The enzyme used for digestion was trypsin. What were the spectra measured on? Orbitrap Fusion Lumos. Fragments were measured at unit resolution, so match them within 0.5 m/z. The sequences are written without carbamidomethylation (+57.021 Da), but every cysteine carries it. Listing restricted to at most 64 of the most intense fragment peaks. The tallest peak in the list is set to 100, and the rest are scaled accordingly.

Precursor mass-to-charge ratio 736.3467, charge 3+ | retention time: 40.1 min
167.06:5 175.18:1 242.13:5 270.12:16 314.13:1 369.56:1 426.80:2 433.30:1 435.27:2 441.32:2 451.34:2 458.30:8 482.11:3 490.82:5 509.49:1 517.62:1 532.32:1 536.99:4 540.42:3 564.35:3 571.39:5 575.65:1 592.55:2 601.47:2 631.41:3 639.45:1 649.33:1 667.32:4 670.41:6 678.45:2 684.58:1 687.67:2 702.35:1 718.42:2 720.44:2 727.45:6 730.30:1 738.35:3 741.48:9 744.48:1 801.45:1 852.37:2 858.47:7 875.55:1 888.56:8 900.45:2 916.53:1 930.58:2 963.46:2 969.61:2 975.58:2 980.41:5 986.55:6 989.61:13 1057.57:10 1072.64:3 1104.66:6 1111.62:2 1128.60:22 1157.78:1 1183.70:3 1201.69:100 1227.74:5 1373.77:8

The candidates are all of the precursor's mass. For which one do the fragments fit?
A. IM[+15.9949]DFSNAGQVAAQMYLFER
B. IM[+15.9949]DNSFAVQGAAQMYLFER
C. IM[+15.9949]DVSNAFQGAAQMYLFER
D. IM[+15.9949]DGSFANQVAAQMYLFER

D fits best.

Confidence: 0.99
Explained peaks: [(1128.60, "y9"), (1057.57, "y8"), (858.47, "y6"), (986.55, "y7"), (727.45, "y5"), (490.82, "b9^2"), (980.41, "b9"), (1227.74, "y10"), (667.32, "b6"), (564.35, "y4"), (540.42, "b10^2"), (738.35, "b7"), (852.37, "b8")]